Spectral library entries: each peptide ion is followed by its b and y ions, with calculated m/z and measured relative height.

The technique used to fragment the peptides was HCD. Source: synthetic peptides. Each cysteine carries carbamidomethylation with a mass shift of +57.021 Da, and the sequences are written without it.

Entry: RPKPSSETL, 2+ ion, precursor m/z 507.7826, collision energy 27
mz 132.102 intens 5 = y_1, mz 233.150 intens 33 = y_2
mz 254.161 intens 24 = b_2, mz 382.256 intens 16 = b_3
mz 391.711 intens 35 = b_7^2+, mz 442.235 intens 100 = b_8^2+
mz 633.309 intens 15 = y_6, mz 653.373 intens 11 = b_6
mz 761.404 intens 10 = y_7, mz 782.416 intens 51 = b_7
mz 883.463 intens 14 = b_8

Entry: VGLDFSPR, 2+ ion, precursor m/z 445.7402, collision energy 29
mz 157.097 intens 17 = b_2, mz 175.119 intens 3 = y_1
mz 253.640 intens 1 = y_4^2+, mz 270.181 intens 3 = b_3
mz 272.172 intens 7 = y_2, mz 359.204 intens 17 = y_3
mz 367.695 intens 3 = y_6^2+, mz 385.208 intens 4 = b_4
mz 506.272 intens 67 = y_4, mz 621.299 intens 83 = y_5
mz 734.383 intens 26 = y_6, mz 791.405 intens 100 = y_7

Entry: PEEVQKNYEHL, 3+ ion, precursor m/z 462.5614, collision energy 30
mz 132.102 intens 100 = y_1, mz 227.103 intens 63 = b_2
mz 269.161 intens 93 = y_2, mz 356.145 intens 96 = b_3
mz 398.203 intens 21 = y_3, mz 402.206 intens 17 = y_6^2+
mz 413.209 intens 8 = b_7^2+, mz 455.214 intens 72 = b_4
mz 466.235 intens 13 = y_7^2+, mz 494.740 intens 7 = b_8^2+
mz 515.769 intens 18 = y_8^2+, mz 561.267 intens 42 = y_4
mz 580.291 intens 32 = y_9^2+, mz 583.272 intens 91 = b_5
mz 627.791 intens 30 = b_10^2+, mz 644.812 intens 65 = y_10^2+
mz 675.310 intens 81 = y_5, mz 803.405 intens 32 = y_6
mz 931.463 intens 10 = y_7

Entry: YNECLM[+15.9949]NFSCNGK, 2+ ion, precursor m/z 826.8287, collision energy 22
mz 147.113 intens 9 = y_1, mz 204.134 intens 27 = y_2
mz 278.114 intens 48 = b_2, mz 318.177 intens 25 = y_3
mz 356.658 intens 1 = y_6^2+, mz 407.156 intens 39 = b_3
mz 478.208 intens 33 = y_4, mz 543.739 intens 1 = y_9^2+
mz 565.240 intens 85 = y_5, mz 567.187 intens 19 = b_4
mz 623.754 intens 13 = y_10^2+, mz 680.271 intens 22 = b_5
mz 688.276 intens 52 = y_11^2+, mz 712.308 intens 31 = y_6
mz 745.297 intens 27 = y_12^2+, mz 826.351 intens 100 = y_7
mz 941.349 intens 10 = b_7, mz 973.387 intens 64 = y_8
mz 1086.471 intens 42 = y_9, mz 1088.418 intens 24 = b_8
mz 1175.450 intens 6 = b_9, mz 1246.501 intens 46 = y_10
mz 1335.480 intens 4 = b_10, mz 1375.544 intens 30 = y_11
mz 1449.523 intens 9 = b_11, mz 1506.545 intens 3 = b_12

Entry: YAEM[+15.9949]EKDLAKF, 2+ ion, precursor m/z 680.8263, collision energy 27
mz 166.086 intens 8 = y_1, mz 235.108 intens 46 = b_2
mz 294.181 intens 61 = y_2, mz 364.150 intens 21 = b_3
mz 365.218 intens 15 = y_3, mz 478.302 intens 19 = y_4
mz 498.721 intens 2 = b_8^2+, mz 499.255 intens 8 = y_8^2+
mz 511.186 intens 10 = b_4, mz 534.239 intens 5 = b_9^2+
mz 563.776 intens 39 = y_9^2+, mz 593.329 intens 9 = y_5
mz 598.287 intens 42 = b_10^2+, mz 599.295 intens 41 = y_10^2+
mz 640.228 intens 11 = b_5, mz 721.424 intens 14 = y_6
mz 850.467 intens 14 = y_7, mz 883.350 intens 28 = b_7
mz 996.434 intens 28 = b_8, mz 997.502 intens 18 = y_8
mz 1067.471 intens 100 = b_9, mz 1126.545 intens 18 = y_9
mz 1195.566 intens 2 = b_10, mz 1197.582 intens 4 = y_10

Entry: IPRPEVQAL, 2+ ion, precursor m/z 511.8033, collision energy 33
mz 132.102 intens 59 = y_1, mz 203.139 intens 50 = y_2
mz 211.144 intens 2 = b_2, mz 297.174 intens 4 = b_5^2+
mz 331.198 intens 3 = y_3, mz 346.708 intens 12 = b_6^2+
mz 367.245 intens 11 = b_3, mz 410.737 intens 33 = b_7^2+
mz 446.256 intens 7 = b_8^2+, mz 455.261 intens 1 = y_8^2+
mz 593.341 intens 63 = b_5, mz 656.361 intens 1 = y_6
mz 692.409 intens 100 = b_6, mz 812.462 intens 5 = y_7
mz 820.468 intens 99 = b_7, mz 891.505 intens 31 = b_8
mz 909.515 intens 26 = y_8

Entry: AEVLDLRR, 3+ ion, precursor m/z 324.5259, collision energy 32
mz 175.119 intens 59 = y_1, mz 201.087 intens 21 = b_2
mz 222.656 intens 100 = y_3^2+, mz 280.169 intens 13 = y_4^2+
mz 336.711 intens 26 = y_5^2+, mz 386.245 intens 39 = y_6^2+
mz 444.304 intens 10 = y_3, mz 450.767 intens 13 = y_7^2+
mz 559.331 intens 10 = y_4, mz 672.415 intens 5 = y_5